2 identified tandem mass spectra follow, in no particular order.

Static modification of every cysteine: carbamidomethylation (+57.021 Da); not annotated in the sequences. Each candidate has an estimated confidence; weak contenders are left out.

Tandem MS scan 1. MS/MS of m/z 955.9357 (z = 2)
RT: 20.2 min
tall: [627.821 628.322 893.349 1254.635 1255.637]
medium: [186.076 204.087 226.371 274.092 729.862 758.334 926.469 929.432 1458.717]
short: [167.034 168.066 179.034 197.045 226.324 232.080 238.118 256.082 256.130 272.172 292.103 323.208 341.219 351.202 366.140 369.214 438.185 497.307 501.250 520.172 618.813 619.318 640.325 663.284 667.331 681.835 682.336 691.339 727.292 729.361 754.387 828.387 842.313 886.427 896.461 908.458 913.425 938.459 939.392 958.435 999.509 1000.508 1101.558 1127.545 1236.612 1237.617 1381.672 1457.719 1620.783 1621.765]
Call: GPT[Glycan:O-HexNAc1Hex1NeuAc1]IKPCPPCK [0.90]
Formula: C79H131N17O33S2
Monoisotopic mass: 1909.8537 Da
Mass error: +1.7 ppm
Identified fragments:
168.066: ox HexNAc-2H2O
186.076: ox HexNAc-H2O
204.087: ox HexNAc
238.118: b3-H2O+
256.130: b3+
274.092: ox NeuAc-H2O
292.103: ox NeuAc
341.219: a4+
351.202: b4-H2O+
366.140: ox HexHexNAc
369.214: b4+
497.307: b5+
501.250: y4+
627.821: Y0++
729.361: Y1++
754.387: b7+
758.334: y6+
886.427: y7+
999.509: y8+
1000.508: y8+ isotope
1254.635: Y0+
1457.719: Y1+

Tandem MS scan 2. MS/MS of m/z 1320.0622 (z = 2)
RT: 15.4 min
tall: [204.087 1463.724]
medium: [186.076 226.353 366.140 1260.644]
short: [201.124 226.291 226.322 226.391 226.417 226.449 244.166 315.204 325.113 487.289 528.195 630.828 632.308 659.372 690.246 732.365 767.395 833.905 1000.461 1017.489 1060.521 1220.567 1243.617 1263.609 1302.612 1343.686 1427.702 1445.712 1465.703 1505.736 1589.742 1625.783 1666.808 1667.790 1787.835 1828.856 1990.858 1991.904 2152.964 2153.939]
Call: SISEN[Glycan:HexNAc2Hex6]ATATAAPK [0.90]
Formula: C104H175N17O61
Monoisotopic mass: 2638.1114 Da
Mass error: -0.6 ppm
Identified fragments:
186.076: ox HexNAc-H2O
201.124: b2+
204.087: ox HexNAc
244.166: y2+
315.204: y3+
366.140: ox HexHexNAc
487.289: y5+
528.195: ox Hex2HexNAc
630.828: Y0++
659.372: y7+
732.365: Y1++
833.905: Y2++
1000.461: b11-NH3+
1017.489: b11+
1060.521: y11+
1260.644: Y0+
1463.724: Y1+
1666.808: Y2+
1828.856: Y3+
2152.964: Y5+

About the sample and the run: Sample from Homo sapiens. Proteins were digested with trypsin. MS2 spectra: HCD, acquired on Orbitrap Exploris 480.